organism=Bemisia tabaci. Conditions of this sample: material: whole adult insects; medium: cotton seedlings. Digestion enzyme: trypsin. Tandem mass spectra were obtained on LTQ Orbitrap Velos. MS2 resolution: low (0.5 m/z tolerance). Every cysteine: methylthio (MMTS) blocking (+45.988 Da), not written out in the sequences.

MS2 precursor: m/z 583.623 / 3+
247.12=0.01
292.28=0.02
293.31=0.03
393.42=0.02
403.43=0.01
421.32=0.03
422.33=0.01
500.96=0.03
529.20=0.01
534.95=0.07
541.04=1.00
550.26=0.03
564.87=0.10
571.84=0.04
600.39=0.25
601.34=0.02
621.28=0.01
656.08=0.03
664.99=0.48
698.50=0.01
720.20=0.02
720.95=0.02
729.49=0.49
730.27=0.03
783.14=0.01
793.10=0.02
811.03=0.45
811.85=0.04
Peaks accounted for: [(500.96, "y8^2"), (600.39, "y10^2 +AQ"), (664.99, "y11^2 +E"), (729.49, "y12^2 +E"), (811.03, "y13^2 +Y"), (541.04, "y13^3"), (421.32, "b4"), (550.26, "b5 +E"), (656.08, "y11-H2O^2"), (564.87, "y9^2 or y14^3")]
Best match: GAYEEAQEQLEAVRR
Estimated confidence: 90%
Modified residues: none
Chemical formula: C73H117N23O27
Calculated mass: 1747.8489 Da
Cleavages seen: 5 of 14
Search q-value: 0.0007
Protein: Myosin heavy chain, muscle (BEMITA_LOCUS1370, A0A9P0A0Z4)
Organism: Bemisia tabaci